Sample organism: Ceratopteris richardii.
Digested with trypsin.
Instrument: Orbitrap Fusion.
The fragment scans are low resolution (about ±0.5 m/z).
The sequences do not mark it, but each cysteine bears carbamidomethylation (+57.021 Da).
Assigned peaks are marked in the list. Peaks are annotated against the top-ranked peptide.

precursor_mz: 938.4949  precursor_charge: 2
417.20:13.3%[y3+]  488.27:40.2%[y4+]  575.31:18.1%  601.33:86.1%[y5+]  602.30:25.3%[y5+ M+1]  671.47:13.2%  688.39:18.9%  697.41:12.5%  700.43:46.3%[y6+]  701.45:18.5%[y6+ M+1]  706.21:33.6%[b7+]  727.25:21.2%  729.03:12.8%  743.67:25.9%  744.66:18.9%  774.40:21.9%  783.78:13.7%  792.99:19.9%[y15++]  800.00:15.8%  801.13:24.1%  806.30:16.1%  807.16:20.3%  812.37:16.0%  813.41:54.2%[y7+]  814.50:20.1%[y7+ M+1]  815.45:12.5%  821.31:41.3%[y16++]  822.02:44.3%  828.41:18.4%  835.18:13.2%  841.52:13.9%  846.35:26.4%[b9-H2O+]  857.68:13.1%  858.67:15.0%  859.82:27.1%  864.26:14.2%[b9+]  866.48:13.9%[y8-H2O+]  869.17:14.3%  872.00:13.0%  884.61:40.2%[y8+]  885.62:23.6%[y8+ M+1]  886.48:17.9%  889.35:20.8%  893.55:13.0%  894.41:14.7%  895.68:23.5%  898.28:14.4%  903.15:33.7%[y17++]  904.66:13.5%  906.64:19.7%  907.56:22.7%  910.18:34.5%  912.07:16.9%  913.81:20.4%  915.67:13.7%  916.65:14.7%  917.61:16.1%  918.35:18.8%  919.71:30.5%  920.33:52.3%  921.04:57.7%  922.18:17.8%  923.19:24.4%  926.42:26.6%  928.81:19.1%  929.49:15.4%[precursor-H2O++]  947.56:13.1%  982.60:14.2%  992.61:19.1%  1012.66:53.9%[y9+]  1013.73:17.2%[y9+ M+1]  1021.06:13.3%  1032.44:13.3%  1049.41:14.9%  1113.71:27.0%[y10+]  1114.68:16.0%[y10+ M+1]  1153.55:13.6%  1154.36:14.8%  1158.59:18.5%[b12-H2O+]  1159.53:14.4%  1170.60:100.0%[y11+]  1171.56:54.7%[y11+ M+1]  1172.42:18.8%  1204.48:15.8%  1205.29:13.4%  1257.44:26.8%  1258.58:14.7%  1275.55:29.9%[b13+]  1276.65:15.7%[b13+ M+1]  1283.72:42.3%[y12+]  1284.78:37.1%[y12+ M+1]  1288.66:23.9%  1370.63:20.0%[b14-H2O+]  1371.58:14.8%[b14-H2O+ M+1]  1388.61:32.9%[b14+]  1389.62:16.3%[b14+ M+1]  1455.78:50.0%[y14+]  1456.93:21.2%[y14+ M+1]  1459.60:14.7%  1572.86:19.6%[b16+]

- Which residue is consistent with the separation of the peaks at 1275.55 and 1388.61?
  The residue matching the gap of 113.06 is leucine or isoleucine (L/I), residue mass 113.08.

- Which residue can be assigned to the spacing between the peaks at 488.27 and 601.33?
  The separation is 113.06, consistent with leucine or isoleucine (L/I) at residue mass 113.08.

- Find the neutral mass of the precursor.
  It is 1874.975 Da, since (m/z − 1.00728) × 2 gives that value.

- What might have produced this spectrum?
  AYGEGDLGTQALVLALER - 0.99

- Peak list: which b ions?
  b7, b9, b13, b14 and b16.

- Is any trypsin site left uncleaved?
  No site was missed.